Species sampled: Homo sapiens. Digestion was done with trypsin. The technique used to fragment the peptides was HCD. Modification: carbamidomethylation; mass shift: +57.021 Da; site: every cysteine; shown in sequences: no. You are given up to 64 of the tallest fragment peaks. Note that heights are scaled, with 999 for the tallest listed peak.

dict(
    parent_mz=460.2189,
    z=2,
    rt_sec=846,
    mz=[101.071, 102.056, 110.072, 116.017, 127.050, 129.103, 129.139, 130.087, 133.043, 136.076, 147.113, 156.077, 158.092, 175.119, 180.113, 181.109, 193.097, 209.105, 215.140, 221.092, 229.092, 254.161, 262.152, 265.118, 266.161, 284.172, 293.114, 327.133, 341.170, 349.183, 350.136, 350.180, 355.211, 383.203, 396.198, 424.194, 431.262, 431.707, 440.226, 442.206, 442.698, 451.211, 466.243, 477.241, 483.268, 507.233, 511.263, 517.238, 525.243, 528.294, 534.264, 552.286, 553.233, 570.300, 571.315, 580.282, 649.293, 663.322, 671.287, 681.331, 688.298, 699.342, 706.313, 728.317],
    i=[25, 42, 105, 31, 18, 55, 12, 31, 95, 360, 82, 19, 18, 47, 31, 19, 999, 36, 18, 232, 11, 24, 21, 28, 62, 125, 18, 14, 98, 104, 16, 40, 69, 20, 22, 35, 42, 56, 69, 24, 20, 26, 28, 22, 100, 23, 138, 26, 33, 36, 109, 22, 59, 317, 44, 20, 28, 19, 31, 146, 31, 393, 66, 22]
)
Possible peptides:
#1 GYESQAHK 0.99
Explained intensity: 72%; Neutral mass: 918.423 Da; Order taken from the database: none
Assignments: 193.097 = a2 | 699.342 = y6 | 136.076 = imm. Y | 570.300 = y5 | 221.092 = b2 | 681.331 = y6-18 | 284.172 = y2 | 110.072 = imm. H | 483.268 = y4 | 341.170 = y6-18^2 | 147.113 = y1 | 355.211 = y3 | 266.161 = y2-18 | 431.707 = y7^2 | 129.103 = y1-18 | 102.056 = imm. E | 209.105 = int(AH) | 424.194 = int(SQAH) | 130.087 = y1-17 | 265.118 = int(YE-28) | 466.243 = y4-17 | 451.211 = prec-18^2 | 101.071 = imm. Q | 552.286 = y5-18 | 181.109 = int(AH-28) | 293.114 = int(YE) | 350.136 = b3